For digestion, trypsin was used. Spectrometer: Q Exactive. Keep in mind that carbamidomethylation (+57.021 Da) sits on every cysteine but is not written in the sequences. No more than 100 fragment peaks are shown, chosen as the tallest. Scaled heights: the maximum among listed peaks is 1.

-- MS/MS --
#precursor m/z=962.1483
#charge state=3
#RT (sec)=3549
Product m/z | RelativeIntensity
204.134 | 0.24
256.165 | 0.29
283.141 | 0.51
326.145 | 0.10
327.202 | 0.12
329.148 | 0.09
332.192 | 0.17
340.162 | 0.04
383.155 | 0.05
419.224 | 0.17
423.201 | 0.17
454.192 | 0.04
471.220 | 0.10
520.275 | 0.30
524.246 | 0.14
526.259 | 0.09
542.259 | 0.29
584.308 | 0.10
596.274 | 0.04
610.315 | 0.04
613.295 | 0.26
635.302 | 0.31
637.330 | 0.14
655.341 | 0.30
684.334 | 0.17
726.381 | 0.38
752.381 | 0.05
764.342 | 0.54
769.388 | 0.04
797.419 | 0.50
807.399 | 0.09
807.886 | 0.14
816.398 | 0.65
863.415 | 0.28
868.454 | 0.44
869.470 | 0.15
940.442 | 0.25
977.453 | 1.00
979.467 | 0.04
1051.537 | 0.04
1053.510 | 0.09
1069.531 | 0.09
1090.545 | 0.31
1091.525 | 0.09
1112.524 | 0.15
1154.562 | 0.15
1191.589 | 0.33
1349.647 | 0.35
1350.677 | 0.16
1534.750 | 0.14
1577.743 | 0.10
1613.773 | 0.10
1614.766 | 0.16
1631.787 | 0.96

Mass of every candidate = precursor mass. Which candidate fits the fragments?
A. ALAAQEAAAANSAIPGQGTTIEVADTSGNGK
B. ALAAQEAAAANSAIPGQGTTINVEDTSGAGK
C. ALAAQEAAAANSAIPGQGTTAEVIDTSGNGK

ALAAQEAAAANSAIPGQGTTINVEDTSGAGK, choice B. The matched b and y ions number 17 for A, 22 for B and 16 for C.

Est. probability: 0.99
Fragment ions:
| m/z | ion |
|---|---|
| 204.134 | y2 |
| 256.165 | b3 |
| 283.141 | internal-PGQ |
| 327.202 | b4 |
| 329.148 | internal-AQE |
| 332.192 | y4 |
| 340.162 | internal-PGQG |
| 419.224 | y5 |
| 423.201 | y9-H2O++ |
| 520.275 | y6 |
| 542.259 | internal-PGQGTT |
| 584.308 | b6 |
| 635.302 | y7 |
| 637.330 | b7-H2O |
| 655.341 | b7 |
| 726.381 | b8 |
| 764.342 | y8 |
| 797.419 | b9 |
| 807.399 | y17-H2O++ |
| 807.886 | y17-NH3++ |
| 816.398 | y17++ |
| 863.415 | y9 |
| 868.454 | b10 |
| 977.453 | y10 |
| 1069.531 | b12 |
| 1090.545 | y11 |
| 1191.589 | y12 |
| 1349.647 | y14 |
| 1534.750 | y16 |
| 1613.773 | y17-H2O |
| 1614.766 | y17-NH3 |
| 1631.787 | y17 |